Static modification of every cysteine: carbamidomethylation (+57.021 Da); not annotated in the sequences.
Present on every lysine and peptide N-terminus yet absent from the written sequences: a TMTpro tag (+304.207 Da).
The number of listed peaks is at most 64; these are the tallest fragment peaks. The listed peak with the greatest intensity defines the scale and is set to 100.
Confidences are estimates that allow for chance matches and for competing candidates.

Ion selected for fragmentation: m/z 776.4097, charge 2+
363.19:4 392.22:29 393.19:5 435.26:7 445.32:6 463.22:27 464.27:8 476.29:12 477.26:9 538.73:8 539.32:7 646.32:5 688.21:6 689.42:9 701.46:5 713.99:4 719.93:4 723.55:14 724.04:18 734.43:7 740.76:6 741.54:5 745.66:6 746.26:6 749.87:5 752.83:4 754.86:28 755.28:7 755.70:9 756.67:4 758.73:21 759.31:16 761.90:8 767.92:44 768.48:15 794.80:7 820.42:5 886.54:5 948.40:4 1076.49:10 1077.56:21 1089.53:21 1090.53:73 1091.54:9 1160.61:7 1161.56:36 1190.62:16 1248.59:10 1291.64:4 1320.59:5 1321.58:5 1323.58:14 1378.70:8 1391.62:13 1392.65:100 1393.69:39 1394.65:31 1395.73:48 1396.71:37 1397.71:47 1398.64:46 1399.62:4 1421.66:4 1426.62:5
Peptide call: SAPQMQEITSR (prob. 0.90)
Mods: only the fixed ones | Elemental formula: C58[13C]7H111N17[15N]2O22S | Calculated mass: 1550.8047 Da | Precursor mass error: +0.1 ppm | Cleavages seen: 5 of 10 | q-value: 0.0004 | Precursor neutral mass: 1550.805 Da | Stretches of unproven order: P3-Q4, M5-E7, T9-R11
Ion assignments: 363.19: y3, 392.22: b1, 393.19: b1 iso1, 435.26: a2, 445.32: b2-H2O, 463.22: b2, 464.27: b2 iso1, 476.29: y4, 688.21: b4, 1076.49: b7, 1089.53: y9, 1160.61: y10

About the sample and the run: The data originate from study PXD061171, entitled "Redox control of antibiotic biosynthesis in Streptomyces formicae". The sample was sourced from Streptomyces formicae. The sample: material: whole-cell biomass; medium: SFM agar; time: 5 days growth. Digestion of the proteins employed trypsin. Fragmentation was carried out by CID, with Orbitrap Eclipse as the instrument. Low-resolution MS/MS; allow 0.5 m/z on fragment masses.